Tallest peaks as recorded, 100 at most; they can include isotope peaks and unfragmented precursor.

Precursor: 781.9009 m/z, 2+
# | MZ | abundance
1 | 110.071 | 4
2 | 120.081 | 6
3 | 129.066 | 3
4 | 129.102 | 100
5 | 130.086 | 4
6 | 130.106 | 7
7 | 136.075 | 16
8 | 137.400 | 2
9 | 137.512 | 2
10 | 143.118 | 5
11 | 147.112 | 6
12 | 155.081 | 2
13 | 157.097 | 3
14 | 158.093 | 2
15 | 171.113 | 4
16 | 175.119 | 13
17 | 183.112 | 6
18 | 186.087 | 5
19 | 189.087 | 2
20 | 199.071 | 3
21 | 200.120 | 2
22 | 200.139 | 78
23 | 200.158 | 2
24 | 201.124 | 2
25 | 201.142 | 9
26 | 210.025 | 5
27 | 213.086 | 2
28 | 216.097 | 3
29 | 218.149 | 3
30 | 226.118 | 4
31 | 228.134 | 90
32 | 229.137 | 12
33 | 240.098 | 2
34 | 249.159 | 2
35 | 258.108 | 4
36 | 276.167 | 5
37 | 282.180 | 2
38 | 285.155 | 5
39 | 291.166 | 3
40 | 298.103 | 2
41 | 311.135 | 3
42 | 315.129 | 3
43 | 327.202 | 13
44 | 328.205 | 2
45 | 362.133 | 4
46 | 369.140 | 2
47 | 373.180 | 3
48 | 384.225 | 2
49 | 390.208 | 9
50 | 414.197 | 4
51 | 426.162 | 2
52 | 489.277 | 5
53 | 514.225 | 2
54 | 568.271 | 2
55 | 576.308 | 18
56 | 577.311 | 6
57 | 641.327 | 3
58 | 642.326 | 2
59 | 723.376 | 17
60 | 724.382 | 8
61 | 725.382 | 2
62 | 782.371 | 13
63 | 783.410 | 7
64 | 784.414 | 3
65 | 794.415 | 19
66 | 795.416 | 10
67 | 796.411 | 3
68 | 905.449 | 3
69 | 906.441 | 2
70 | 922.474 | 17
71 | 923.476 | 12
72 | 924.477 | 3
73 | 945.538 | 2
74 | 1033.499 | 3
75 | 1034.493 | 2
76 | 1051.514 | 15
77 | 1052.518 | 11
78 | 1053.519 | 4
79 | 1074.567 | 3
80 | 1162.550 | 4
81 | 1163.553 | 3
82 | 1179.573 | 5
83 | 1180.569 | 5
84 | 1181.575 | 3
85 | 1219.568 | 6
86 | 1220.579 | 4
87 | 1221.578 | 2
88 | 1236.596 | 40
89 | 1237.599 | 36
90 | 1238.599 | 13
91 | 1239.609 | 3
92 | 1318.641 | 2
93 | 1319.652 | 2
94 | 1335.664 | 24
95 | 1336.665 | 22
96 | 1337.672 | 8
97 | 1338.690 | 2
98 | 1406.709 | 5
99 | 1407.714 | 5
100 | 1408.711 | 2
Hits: {"[+57.0215]-VAVGQEQAFSVNTR": 0.90}
PTMs: carbamidomethylation on the N-terminus | Molecular formula: C66H107N21O23 | Error: +1.5 ppm | Order not fixed by the main ion series: none
Fragment ions: imm(F) at 120.081 | a1 at 129.102 | a1 13C at 130.106 | AV-CO internal at 143.118 | b1 at 157.097 | y1-NH3 at 158.093 | AV internal at 171.113 | y1 at 175.119 | GQ internal at 186.087 | a2 at 200.139 | a2 13C at 201.142 | NT internal at 216.097 | b2 at 228.134 | b2 13C at 229.137 | QE-H2O internal at 240.098 | QE internal at 258.108 | y2 at 276.167 | VGQ internal at 285.155 | GQE internal at 315.129 | b3 at 327.202 | b3 13C at 328.205 | y3-NH3 at 373.180 | b4 at 384.225 | y3 at 390.208 | VGQE internal at 414.197 | y4 at 489.277 | y5 at 576.308 | y5 13C at 577.311 | b6 at 641.327 | b6 13C at 642.326 | y6 at 723.376 | y6 13C at 724.382 | y6 13C2 at 725.382 | y7 at 794.415 | y7 13C at 795.416 | y8-NH3 at 905.449 | y8 at 922.474 | y8 13C at 923.476 | y8 13C2 at 924.477 | y9-H2O at 1033.499 | y9 at 1051.514 | y9 13C at 1052.518 | y9 13C2 at 1053.519 | y10-NH3 at 1162.550 | y10-NH3 13C at 1163.553 | y10 at 1179.573 | y10 13C at 1180.569 | y10 13C2 at 1181.575 | y11-NH3 at 1219.568 | y11-NH3 13C at 1220.579 | y11-NH3 13C2 at 1221.578 | y11 at 1236.596 | y11 13C at 1237.599 | y11 13C2 at 1238.599 | y11 13C3 at 1239.609 | y12-NH3 at 1318.641 | y12-NH3 13C at 1319.652 | y12 at 1335.664 | y12 13C at 1336.665 | y12 13C2 at 1337.672 | y13 at 1406.709 | y13 13C at 1407.714 | y13 13C2 at 1408.711

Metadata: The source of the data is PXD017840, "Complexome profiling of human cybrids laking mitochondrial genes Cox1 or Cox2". The sample was prepared from Homo sapiens. Sample conditions: run type: fraction series; strain: 143B osteosarcoma-derived cybrid; genotype: lacking mitochondrial MT-CO1 (Cox1); extract: blue-native gel slice, in-gel tryptic digest; fraction: 30. The sample was digested using trypsin. Peptides were fragmented with HCD and the spectra were recorded on Q Exactive.